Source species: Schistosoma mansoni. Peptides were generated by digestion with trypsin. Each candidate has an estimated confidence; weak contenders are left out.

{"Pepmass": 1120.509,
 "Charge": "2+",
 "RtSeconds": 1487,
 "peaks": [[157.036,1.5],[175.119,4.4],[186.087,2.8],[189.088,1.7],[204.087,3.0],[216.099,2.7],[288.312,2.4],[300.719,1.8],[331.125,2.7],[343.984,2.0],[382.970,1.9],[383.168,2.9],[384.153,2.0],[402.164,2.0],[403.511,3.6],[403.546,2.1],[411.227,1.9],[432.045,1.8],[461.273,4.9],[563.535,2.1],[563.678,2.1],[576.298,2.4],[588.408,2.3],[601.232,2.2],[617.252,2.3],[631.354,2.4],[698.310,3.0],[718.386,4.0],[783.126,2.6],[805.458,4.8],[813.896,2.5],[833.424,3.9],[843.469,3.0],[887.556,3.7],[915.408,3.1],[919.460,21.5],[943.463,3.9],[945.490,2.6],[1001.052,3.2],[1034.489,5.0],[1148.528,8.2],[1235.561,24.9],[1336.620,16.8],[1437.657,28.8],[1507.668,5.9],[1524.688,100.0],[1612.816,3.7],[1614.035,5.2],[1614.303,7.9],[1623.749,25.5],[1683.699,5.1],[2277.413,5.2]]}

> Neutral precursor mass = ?
2239.003 Da. Working: subtract the proton mass 1.00728 from the m/z, then multiply by 2.

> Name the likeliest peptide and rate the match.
{"SENANTVSTTSNDSNSQNTIR": 0.99}

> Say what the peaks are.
{"y1": 175.119, "int NA": 186.087, "a2": 189.088, "int NT": 216.099, "b3": 331.125, "b4-H2O": 384.153, "b4": 402.164, "b6": 617.252, "y5": 631.354, "b7-H2O": 698.310, "y6": 718.386, "y8": 919.460, "y9": 1034.489, "y10": 1148.528, "y11": 1235.561, "y12": 1336.620, "y13": 1437.657, "y14-NH3": 1507.668, "y14": 1524.688, "y15": 1623.749}

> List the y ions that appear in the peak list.
y1, y5, y6, y8, y9, y10, y11, y12, y13, y14 and y15.

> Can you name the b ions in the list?
b3, b4 and b6.

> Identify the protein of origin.
Programmed cell death protein 4 (G4M0A0), residues 292 to 312.